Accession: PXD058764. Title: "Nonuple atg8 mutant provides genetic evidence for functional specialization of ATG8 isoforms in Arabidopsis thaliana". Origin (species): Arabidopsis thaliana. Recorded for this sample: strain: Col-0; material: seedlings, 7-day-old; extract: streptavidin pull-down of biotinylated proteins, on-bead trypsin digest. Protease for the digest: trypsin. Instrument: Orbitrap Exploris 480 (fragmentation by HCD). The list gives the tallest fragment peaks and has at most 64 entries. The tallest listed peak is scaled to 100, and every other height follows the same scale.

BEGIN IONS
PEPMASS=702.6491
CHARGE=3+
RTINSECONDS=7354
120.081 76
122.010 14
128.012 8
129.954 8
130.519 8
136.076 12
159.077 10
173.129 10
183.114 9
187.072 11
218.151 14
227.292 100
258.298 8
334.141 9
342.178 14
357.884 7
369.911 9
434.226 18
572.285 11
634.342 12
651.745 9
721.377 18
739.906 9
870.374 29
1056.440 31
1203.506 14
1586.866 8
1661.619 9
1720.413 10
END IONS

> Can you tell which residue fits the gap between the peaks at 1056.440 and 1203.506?
The two peaks differ by 147.066; this matches phenylalanine (F), residue mass 147.068.

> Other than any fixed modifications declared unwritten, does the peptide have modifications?
Yes, it bears methylthio (MMTS) blocking on C12.

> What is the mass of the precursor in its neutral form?
2104.925 Da; that is (m/z − 1.00728) times 3.

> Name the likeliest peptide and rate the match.
1. LNNMVISMFGEC(mmts)SSITDAK (prob. 99%)

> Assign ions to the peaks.
120.081 (imm. F), 159.077 (internal GE-CO), 187.072 (internal GE), 218.151 (y2), 334.141 (internal FGE), 342.178 (b3), 434.226 (y4), 572.285 (b5), 634.342 (y6), 721.377 (y7), 870.374 (y8), 1056.440 (y10), 1203.506 (y11)